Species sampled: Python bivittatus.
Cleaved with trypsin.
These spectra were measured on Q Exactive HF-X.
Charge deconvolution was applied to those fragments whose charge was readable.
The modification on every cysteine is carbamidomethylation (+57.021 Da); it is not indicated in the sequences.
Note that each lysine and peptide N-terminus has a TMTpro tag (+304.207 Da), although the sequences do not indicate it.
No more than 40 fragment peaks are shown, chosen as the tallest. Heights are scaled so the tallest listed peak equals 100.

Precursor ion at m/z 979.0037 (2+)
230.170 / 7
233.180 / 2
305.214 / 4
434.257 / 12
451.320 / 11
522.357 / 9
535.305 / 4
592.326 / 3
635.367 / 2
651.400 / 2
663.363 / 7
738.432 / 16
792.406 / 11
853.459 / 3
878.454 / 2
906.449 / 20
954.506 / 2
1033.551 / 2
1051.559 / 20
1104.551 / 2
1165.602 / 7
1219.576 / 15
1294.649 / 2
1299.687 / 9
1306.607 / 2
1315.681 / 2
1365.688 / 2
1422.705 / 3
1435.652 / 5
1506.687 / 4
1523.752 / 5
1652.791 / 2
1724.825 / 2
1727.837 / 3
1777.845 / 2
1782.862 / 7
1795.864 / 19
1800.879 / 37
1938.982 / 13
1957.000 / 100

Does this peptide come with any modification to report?
No, none.

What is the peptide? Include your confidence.
ETGAENPTDSEAK
Estimated probability: 99%

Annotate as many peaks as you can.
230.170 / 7 [n/a]
233.180 / 2 [n/a]
305.214 / 4 [intact tag]
434.257 / 12 [b1]
451.320 / 11 [y1]
522.357 / 9 [y2]
535.305 / 4 [b2]
592.326 / 3 [b3]
635.367 / 2 [a4]
651.400 / 2 [y3]
663.363 / 7 [b4]
738.432 / 16 [y4]
792.406 / 11 [b5]
853.459 / 3 [y5]
878.454 / 2 [a6]
906.449 / 20 [b6]
954.506 / 2 [y6]
1033.551 / 2 [y7-H2O]
1051.559 / 20 [y7]
1104.551 / 2 [b8]
1165.602 / 7 [y8]
1219.576 / 15 [b9]
1294.649 / 2 [y9]
1299.687 / 9 [n/a]
1306.607 / 2 [b10]
1315.681 / 2 [n/a]
1365.688 / 2 [y10]
1422.705 / 3 [y11]
1435.652 / 5 [b11]
1506.687 / 4 [b12]
1523.752 / 5 [y12]
1652.791 / 2 [n/a]
1724.825 / 2 [n/a]
1727.837 / 3 [n/a]
1777.845 / 2 [n/a]
1782.862 / 7 [n/a]
1795.864 / 19 [n/a]
1800.879 / 37 [n/a]
1938.982 / 13 [n/a]
1957.000 / 100 [parent]

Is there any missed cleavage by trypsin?
None were missed.